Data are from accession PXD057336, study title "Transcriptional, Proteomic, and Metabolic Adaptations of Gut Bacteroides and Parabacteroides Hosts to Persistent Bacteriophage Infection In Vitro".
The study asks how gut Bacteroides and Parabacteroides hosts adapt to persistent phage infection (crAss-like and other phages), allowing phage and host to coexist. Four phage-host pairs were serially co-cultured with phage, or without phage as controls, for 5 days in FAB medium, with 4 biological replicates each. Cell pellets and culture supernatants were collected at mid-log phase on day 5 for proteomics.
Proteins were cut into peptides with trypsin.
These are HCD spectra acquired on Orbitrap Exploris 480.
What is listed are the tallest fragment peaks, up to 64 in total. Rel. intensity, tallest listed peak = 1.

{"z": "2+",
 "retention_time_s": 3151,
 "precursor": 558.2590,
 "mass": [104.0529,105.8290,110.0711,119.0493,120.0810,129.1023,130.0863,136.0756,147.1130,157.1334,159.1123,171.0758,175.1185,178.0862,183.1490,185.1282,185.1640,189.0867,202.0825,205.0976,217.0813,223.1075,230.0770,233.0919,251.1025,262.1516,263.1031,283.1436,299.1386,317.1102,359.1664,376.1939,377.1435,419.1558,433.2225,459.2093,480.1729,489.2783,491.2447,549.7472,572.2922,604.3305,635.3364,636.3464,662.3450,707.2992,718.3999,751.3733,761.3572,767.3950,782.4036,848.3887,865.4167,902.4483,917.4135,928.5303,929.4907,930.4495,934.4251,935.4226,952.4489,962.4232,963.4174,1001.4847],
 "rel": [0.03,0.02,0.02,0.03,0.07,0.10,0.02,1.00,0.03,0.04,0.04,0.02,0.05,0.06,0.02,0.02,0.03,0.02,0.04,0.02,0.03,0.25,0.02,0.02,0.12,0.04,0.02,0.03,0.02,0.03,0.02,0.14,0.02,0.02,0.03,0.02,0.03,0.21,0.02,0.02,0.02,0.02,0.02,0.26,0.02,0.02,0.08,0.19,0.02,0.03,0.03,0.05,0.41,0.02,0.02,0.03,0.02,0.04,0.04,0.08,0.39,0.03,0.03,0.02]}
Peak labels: 120.08 [imm. F], 136.08 [imm. Y], 175.12 [y_1], 202.08 [int(SN)], 223.11 [a_2], 230.08 [int(ND)], 233.09 [b_2-H2O], 251.10 [b_2], 262.15 [y_2], 263.10 [int(DF)], 317.11 [int(SND)], 359.17 [y_3-NH3], 376.19 [y_3], 377.14 [int(NDF)], 480.17 [b_4], 489.28 [y_4], 549.75 [parent-NH3++], 636.35 [y_5], 751.37 [y_6], 848.39 [y_7-NH3], 865.42 [y_7], 935.42 [y_8-NH3], 952.45 [y_8]
Best hit: YSNDFLNSR [99%]
Elemental formula: C48H70N14O17 | Theoretical neutral mass: 1114.5043 Da | Mass error: -0.8 ppm | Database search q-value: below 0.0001 | Taxon: Bacteroides intestinalis | Measured neutral mass: 1114.503 Da | Residues whose order the peaks leave open: none